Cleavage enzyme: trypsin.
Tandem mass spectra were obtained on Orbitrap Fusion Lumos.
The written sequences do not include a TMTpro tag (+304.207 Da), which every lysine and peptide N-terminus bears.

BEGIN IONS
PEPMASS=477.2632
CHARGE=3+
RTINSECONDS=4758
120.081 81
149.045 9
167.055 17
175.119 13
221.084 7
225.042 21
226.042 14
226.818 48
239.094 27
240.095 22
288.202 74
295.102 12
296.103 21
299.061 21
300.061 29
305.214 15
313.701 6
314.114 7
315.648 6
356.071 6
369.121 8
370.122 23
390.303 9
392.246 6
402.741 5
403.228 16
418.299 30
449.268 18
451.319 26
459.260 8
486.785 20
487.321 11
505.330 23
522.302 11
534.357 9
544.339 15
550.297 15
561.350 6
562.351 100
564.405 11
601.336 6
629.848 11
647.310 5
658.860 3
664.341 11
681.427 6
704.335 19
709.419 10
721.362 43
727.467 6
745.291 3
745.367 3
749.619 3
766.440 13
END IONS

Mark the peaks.
- 175.12: y1
- 288.20: y2
- 403.23: y3
- 550.30: y4
- 664.34: y5
- 721.36: y6
- 418.30: b1
- 505.33: b2
- 562.35: b3
- 709.42: b4
- 766.44: b5
- 647.31: y5-NH3
- 704.34: y6-NH3
- 487.32: b2-H2O
- 544.34: b3-H2O
- 390.30: a1
- 534.36: a3
- 681.43: a4
- 120.08: imm F
- 305.21: tag ion

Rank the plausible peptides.
LSGFGNFDLR
Confidence: 0.99

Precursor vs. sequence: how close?
Against the calculated m/z of 477.2635, the error is -0.6 ppm.

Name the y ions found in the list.
y1, y2, y3, y4, y5 and y6.

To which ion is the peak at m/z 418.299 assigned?
That's b1 at m/z 418.299, in other words the first residue (L), charge 1+.